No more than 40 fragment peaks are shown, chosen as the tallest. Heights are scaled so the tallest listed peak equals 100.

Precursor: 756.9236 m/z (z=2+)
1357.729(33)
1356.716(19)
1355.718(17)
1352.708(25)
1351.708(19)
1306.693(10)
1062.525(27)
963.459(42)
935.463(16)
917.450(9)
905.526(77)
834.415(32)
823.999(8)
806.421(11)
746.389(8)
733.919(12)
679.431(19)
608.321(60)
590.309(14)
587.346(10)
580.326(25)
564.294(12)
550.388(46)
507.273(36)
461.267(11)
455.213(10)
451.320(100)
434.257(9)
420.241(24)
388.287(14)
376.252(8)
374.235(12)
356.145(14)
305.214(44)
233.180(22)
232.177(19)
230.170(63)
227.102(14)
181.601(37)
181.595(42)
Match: [+304.2071]-S[+27.9949]STPEEVK[+304.2071]
Confidence in the match: fair, 80%
Next best: [+304.2071]-SS[+27.9949]TPEEVK[+304.2071] (speculative, 5%); other (speculative, 15%)
Source protein: Cofilin-1 (Cfl1, P18760)
Marked peaks for the leading candidate: PE internal at 227.102, cleaved tag at 305.214, PEE internal at 356.145, b1 at 420.241, y1 at 451.320, PEEV internal at 455.213, b2 at 507.273, y2 at 550.388, a3 at 580.326, b3-H2O at 590.309, b3 at 608.321, y3 at 679.431, a5 at 806.421, b5 at 834.415, y5 at 905.526, a6 at 935.463, b6 at 963.459, b7 at 1062.525

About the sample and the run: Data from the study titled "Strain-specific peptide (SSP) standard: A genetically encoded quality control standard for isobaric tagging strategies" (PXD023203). Species: Mus musculus. Sample conditions: material: liver; mixed channels: liver from 8 mouse strains (129S1/SvImJ, A/J, C57BL/6J, CAST/EiJ, NOD/ShiLtJ, NZO/HlLtJ, PWK/PhJ, WSB/EiJ). The sample was digested using trypsin. MS2 spectra: HCD, acquired on Orbitrap Eclipse.